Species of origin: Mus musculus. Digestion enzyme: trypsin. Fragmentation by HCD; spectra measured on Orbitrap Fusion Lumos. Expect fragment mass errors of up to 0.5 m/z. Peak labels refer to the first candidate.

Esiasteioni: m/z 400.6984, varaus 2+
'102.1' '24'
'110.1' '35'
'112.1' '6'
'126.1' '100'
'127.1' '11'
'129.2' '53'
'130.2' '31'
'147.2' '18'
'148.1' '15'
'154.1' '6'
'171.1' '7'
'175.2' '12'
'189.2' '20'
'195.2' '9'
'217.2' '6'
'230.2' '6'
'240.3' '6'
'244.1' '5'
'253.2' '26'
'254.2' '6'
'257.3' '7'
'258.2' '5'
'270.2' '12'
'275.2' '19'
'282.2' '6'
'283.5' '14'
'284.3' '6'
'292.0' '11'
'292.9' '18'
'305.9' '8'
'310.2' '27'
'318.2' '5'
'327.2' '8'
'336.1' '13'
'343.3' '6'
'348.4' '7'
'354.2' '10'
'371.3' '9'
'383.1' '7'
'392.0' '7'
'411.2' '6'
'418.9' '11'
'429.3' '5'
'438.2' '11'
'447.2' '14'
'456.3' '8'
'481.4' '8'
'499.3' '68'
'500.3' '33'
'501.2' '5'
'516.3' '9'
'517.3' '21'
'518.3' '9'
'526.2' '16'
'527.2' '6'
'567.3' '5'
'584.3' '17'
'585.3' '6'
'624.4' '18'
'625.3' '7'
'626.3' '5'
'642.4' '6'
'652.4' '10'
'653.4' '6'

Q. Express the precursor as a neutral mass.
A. Mass (neutral) 799.382 Da, computed as (m/z − 1.00728) × 2.

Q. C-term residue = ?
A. That is lysine (K).

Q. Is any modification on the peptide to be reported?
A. No reportable modification.

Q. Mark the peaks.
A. y1 (147.2); y2 (275.2); y4 (447.2); y5 (584.3); y5++ (292.9); b2 (217.2); b3 (354.2); b4 (411.2); b5 (526.2); y2-H2O (257.3); y4-H2O (429.3); y5-NH3 (567.3); b3-H2O (336.1); a2 (189.2); a4 (383.1); imm. H (110.1); b5 M+1 (527.2); y5 M+1 (585.3)

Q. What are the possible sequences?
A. SEHGDKK - 95%

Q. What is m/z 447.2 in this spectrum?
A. Ion y4 is the peak at m/z 447.2: the last 4 residues (GDKK), charge 1+.

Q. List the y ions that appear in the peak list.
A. y1, y2, y4 and y5.

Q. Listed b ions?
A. b2, b3, b4 and b5.

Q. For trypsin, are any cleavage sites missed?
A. Count: 1. Location: after K6.